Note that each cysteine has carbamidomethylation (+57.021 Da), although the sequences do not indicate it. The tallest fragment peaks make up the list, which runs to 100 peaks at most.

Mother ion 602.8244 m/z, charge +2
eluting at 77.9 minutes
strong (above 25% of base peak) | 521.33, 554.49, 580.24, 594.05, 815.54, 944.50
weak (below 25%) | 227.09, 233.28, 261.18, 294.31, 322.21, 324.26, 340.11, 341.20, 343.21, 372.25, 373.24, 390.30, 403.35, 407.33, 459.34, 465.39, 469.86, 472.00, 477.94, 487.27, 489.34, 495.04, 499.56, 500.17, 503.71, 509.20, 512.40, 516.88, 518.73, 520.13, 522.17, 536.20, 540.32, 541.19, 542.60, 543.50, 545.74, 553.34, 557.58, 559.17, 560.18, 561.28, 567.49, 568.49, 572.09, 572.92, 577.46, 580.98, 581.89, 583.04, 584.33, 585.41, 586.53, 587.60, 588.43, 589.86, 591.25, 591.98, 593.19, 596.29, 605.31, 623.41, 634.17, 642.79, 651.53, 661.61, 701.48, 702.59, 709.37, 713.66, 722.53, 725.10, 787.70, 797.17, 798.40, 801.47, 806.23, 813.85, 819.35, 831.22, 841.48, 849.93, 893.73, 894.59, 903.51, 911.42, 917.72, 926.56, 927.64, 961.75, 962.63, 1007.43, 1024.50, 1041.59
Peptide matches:
1) YPENFFLLR[Label:13C(6)] (confidence 99%)
PTMs: a heavy SILAC label on R9; Chemical formula: C53[13C]6H83N13O14; Precursor error: -3.4 ppm; Order not shown by the fragments: L8-R9
Matched peaks:
261.18 b2
294.31 y2
372.25 b3-H2O
407.33 y3
487.27 b4-NH3
521.33 y8²⁺
554.49 y4
594.05 precursor-H2O²⁺
701.48 y5
702.59 y5 iso1
798.40 b6
815.54 y6
911.42 b7
926.56 y7-H2O
944.50 y7
1041.59 y8

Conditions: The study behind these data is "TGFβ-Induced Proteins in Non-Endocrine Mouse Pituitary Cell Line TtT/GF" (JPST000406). Species: Mus musculus. Experimental condition: strain: TtT/GF; material: cultured cells; silac mix: vehicle (light) and TGFβ (heavy); fraction: fraction 13. Digestion: trypsin. Data acquired on LTQ Orbitrap. Fragments were measured at unit resolution, so match them within 0.5 m/z.